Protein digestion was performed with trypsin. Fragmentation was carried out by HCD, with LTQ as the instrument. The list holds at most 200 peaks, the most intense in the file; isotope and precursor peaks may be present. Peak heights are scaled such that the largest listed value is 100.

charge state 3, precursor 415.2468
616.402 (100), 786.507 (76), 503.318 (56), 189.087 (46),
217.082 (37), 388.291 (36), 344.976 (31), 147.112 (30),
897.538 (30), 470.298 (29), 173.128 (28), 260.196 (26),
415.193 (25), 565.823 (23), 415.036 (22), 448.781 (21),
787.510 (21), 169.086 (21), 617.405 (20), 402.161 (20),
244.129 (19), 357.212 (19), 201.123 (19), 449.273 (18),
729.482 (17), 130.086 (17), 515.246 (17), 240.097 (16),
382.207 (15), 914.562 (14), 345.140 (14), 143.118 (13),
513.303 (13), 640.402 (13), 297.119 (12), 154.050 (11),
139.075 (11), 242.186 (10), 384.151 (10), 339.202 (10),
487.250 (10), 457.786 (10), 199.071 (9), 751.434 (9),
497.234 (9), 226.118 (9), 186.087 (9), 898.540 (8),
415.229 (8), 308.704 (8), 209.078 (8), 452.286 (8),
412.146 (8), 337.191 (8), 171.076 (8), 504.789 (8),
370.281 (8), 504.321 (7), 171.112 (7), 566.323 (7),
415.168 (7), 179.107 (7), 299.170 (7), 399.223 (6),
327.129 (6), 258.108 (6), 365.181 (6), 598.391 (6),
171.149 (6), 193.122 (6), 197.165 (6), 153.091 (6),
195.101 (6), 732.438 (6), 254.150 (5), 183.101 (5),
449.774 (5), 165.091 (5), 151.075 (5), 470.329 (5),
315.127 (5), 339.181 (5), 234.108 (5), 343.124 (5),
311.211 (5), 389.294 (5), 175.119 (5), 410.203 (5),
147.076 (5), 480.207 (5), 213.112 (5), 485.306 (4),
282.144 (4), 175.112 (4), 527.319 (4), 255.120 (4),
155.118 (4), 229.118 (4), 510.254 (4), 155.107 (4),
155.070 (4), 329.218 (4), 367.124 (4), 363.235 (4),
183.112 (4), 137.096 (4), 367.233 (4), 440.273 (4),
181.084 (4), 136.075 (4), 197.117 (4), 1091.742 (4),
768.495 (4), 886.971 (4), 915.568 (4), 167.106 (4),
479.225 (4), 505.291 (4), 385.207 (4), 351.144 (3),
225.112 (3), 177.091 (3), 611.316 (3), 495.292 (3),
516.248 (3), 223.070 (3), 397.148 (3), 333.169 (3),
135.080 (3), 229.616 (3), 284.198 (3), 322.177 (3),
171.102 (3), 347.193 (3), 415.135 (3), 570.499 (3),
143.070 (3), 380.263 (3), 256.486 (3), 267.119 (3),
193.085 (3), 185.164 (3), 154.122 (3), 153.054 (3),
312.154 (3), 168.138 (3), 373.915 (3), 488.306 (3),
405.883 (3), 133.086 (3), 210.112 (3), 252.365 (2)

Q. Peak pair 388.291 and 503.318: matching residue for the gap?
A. They sit 115.027 apart, and that matches aspartate (D) (residue mass 115.027).

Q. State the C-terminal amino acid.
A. K, lysine.

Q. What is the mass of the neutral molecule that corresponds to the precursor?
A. The value is 1242.719 Da, the product of (m/z − 1.00728) and 3.

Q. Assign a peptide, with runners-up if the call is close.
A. LSEQGILDKLK (high)

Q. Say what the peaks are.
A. y1-NH3 at 130.086 | internal GI-CO at 143.118 | y1 at 147.112 | internal GI at 171.112 | a2 at 173.128 | b2-H2O at 183.112 | internal QG at 186.087 | internal SE-CO at 189.087 | internal SE-H2O at 199.071 | b2 at 201.123 | internal SE at 217.082 | internal LD at 229.118 | internal EQ-H2O at 240.097 | y2-H2O at 242.186 | internal DK at 244.129 | internal EQ at 258.108 | y2 at 260.196 | internal GIL at 284.198 | internal EQG-H2O at 297.119 | internal QGI at 299.170 | y5^2 at 308.704 | b3-H2O at 312.154 | internal EQG at 315.127 | internal SEQ-H2O at 327.129 | internal SEQ at 345.140 | internal LDK at 357.212 | y3-H2O at 370.281 | y3 at 388.291 | y3 isotope at 389.294 | internal GILD at 399.223 | internal SEQG at 402.161 | y8-H2O^2 at 448.781 | y8-NH3^2 at 449.273 | y8-NH3^2 isotope at 449.774 | y8^2 at 457.786 | internal ILDK at 470.298 | y4-H2O at 485.306 | a5 at 487.250 | b5-H2O at 497.234 | y4 at 503.318 | y4 isotope at 504.321 | y9-H2O^2 at 513.303 | b5 at 515.246 | b5 isotope at 516.248 | y10^2 at 565.823 | y10^2 isotope at 566.323 | y5-H2O at 598.391 | y5 at 616.402 | y5 isotope at 617.405 | y6 at 729.482 | y7-H2O at 768.495 | y7 at 786.507 | y7 isotope at 787.510 | y8-NH3 at 897.538 | y8-NH3 isotope at 898.540 | y8 at 914.562 | y8 isotope at 915.568

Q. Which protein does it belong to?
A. Glutamate receptor 3 (Gria3, Q9Z2W9), residues 779 to 789.

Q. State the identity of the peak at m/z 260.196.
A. The signal at m/z 260.196 is annotated y2: the last 2 residues (LK), charge 1+.